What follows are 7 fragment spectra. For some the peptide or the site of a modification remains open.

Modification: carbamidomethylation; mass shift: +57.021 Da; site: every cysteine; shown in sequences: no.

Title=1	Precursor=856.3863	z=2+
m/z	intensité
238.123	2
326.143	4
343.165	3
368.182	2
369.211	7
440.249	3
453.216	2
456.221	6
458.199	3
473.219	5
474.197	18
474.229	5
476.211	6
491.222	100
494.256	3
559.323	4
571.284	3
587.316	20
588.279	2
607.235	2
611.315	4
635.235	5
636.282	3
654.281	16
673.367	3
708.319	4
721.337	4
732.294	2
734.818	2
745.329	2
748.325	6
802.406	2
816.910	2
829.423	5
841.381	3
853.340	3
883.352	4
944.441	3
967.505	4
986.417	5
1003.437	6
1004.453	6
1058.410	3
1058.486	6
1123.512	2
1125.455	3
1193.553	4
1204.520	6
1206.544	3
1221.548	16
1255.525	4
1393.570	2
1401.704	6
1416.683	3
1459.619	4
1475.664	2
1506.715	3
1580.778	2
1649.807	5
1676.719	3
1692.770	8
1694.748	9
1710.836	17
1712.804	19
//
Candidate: AFPSAINQDNYPNGGF
Conf.: 90%
Elemental formula: C77H106N20O25; Calculated mass: 1710.7638 Da; Precursor mass error: -3.4 ppm; Cleavage: one end was not made by the enzyme
Fragment matches: 326.143 internal-PNGG, 369.211 internal-PSAI, 456.221 b5-H2O, 474.197 y5-NH3, 474.229 b5, 491.222 y5, 559.323 a6, 587.316 b6, 611.315 internal-PSAINQ, 654.281 y6, 829.423 b8, 883.352 y8, 944.441 b9, 1058.486 b10, 1125.455 y10, 1193.553 a11, 1204.520 b11-NH3, 1221.548 b11

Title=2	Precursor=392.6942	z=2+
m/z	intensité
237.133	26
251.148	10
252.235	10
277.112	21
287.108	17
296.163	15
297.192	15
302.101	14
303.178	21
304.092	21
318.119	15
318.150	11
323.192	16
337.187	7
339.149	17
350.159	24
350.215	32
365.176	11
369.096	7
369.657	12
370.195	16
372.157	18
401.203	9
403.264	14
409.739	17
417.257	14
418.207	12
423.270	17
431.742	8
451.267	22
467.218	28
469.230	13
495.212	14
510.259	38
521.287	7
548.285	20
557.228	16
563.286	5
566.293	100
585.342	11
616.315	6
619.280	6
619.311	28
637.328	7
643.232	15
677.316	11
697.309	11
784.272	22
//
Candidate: VHLTDAE
Conf.: 90%
Elemental formula: C33H53N9O13; Calculated mass: 783.3763 Da; Precursor mass error: -3.1 ppm; Cleavage: one end was not made by the enzyme
Fragment matches: 237.133 b2, 350.215 b3, 401.203 internal-LTDA, 423.270 a4, 451.267 b4, 548.285 b5-H2O, 566.293 b5, 619.311 b6-H2O, 637.328 b6

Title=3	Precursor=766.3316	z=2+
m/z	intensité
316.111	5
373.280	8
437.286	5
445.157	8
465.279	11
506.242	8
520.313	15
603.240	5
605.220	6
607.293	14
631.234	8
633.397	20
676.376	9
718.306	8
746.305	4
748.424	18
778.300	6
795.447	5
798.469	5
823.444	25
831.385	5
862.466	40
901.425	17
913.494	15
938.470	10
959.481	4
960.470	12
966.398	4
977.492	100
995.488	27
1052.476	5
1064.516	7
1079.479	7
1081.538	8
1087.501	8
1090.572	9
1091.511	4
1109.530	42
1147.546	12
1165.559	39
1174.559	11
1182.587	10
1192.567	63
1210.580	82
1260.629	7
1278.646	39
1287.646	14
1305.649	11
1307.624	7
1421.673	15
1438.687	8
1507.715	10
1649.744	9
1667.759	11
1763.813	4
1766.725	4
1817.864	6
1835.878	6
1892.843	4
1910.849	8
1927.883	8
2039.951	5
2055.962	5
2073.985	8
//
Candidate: DAEEWFFTKTEE
Conf.: 90%
Elemental formula: C70H94N14O25; Calculated mass: 1530.6515 Da; Precursor mass error: -1.8 ppm; Cleavage: one end was not made by the enzyme
Fragment matches: 316.111 b3, 445.157 b4, 506.242 y4, 603.240 a5, 607.293 y5, 631.234 b5, 778.300 b6, 901.425 y7, 1087.501 y8

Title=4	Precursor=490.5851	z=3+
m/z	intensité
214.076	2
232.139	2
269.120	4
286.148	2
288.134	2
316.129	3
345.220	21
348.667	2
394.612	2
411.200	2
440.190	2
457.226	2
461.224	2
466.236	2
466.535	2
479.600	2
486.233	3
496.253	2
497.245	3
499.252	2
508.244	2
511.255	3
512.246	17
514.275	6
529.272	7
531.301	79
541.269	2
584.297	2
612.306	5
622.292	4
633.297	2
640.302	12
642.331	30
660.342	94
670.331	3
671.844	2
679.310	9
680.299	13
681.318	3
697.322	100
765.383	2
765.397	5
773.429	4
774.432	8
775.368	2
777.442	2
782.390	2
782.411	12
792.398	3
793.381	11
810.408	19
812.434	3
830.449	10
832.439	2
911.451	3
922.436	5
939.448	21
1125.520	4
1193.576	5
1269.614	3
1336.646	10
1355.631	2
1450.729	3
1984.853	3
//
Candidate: QRPGQGWEWIGR
Conf.: 40%
Fragment matches: 232.139 y2, 288.134 internal-WE-CO, 316.129 internal-WE, 345.220 y3, 461.224 b8-H2O 2+, 486.233 internal-EWIG, 514.275 y4-NH3, 531.301 y4, 584.297 y10-H2O 2+, 642.331 y5-H2O, 660.342 y5, 792.398 b7-H2O, 793.381 b7-NH3, 810.408 b7, 939.448 b8, 1125.520 b9

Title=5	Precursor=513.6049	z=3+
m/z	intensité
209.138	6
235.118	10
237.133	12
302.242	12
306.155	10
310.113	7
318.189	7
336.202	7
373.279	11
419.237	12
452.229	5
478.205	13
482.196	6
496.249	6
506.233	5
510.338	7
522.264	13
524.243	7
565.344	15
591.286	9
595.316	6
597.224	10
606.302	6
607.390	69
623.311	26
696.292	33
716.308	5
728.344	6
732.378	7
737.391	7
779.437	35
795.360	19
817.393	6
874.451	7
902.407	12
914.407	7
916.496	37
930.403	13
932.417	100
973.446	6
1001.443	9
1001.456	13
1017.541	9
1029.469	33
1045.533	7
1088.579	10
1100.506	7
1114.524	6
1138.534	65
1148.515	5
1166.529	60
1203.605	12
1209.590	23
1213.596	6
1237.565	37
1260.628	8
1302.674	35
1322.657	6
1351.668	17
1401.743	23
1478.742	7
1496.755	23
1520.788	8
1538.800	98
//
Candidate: unassigned

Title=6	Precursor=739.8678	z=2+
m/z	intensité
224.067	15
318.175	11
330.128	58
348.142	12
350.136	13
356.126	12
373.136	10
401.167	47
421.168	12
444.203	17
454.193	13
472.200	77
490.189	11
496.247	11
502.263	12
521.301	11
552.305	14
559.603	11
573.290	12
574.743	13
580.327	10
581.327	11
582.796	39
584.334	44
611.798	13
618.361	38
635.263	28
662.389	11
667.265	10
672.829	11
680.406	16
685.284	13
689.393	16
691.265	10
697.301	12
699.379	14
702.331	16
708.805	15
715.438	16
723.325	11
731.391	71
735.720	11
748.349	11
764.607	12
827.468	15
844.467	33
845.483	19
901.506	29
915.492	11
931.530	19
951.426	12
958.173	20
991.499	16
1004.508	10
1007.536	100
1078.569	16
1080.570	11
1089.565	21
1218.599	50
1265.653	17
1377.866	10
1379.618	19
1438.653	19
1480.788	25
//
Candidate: DVDAAYLNKVELE
Conf.: 99%
Elemental formula: C65H103N15O24; Calculated mass: 1477.7300 Da; Precursor mass error: -6.1 ppm; Cleavage: one end was not made by the enzyme
Fragment matches: 330.128 b3, 401.167 b4, 421.168 internal-DAAY, 444.203 a5, 454.193 b5-H2O, 472.200 b5, 635.263 b6, 731.391 y6, 748.349 b7, 844.467 y7, 1007.536 y8, 1078.569 y9, 1089.565 b10, 1218.599 b11

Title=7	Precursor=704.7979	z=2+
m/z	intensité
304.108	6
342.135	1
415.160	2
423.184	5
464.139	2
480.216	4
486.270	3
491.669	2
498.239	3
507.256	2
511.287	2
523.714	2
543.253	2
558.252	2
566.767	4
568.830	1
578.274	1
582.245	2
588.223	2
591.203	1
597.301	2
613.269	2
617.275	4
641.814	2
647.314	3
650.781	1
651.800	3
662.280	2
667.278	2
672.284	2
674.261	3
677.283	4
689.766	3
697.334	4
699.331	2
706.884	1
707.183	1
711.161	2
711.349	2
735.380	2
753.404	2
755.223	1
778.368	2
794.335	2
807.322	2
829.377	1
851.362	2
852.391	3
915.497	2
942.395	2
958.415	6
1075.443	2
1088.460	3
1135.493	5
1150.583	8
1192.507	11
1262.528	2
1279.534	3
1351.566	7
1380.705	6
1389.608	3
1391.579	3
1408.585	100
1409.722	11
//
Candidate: TDSFSCNVRHEG
Conf.: 90%
Elemental formula: C56H85N19O22S; Calculated mass: 1407.5837 Da; Precursor mass error: -1.8 ppm; Cleavage: one end was not made by the enzyme
Fragment matches: 304.108 b3, 342.135 y3, 498.239 y4, 597.301 y5, 667.278 b11 2+, 711.349 y6, 958.415 y8, 1088.460 y9-NH3, 1192.507 y10, 1408.585 parent

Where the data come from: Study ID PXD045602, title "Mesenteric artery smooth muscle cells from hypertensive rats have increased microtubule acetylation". The sample originates from Rattus norvegicus. The study asks whether microtubule acetylation in mesenteric artery smooth muscle is altered in spontaneously hypertensive rats compared with normotensive rats. Mesenteric arteries were immunoprecipitated with anti-acetylated tubulin antibodies and analysed by mass spectrometry. Functional tests used the HDAC-6 inhibitor tubacin. Digestion: trypsin. Mass spectrometer used: timsTOF Pro. Multiply charged fragments may be listed at their singly charged m/z, since the data were charge-deconvoluted.